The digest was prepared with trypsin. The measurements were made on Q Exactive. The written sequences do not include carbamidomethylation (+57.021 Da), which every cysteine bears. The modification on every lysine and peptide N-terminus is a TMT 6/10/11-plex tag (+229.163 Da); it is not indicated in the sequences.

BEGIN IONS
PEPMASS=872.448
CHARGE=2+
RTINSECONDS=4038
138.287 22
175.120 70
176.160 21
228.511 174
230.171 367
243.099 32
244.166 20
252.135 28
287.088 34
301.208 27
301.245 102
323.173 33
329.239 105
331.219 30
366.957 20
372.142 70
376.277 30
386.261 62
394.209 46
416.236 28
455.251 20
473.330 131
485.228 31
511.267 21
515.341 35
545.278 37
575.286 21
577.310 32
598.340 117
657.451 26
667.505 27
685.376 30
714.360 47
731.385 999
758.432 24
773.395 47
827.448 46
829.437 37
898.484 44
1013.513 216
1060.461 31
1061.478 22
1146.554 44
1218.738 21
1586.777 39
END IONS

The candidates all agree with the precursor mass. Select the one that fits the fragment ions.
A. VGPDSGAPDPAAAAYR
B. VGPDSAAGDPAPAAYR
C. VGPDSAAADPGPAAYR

C; VGPDSAAADPGPAAYR. Looking at matched b and y ions, we get 6 for A, 8 for B and 11 for C.

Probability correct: 99%
Ion assignments:
y7 731.385
tag ion 230.171
b9 1013.513
b4 598.340
b1 329.239
a1 301.245
y1 175.120
b2 386.261
y7-NH3 714.360
b7 827.448
internal PGPAA 394.209
b8 898.484
y12 1146.554
internal PGPA 323.173
y5 577.310
b5 685.376
internal PGP 252.135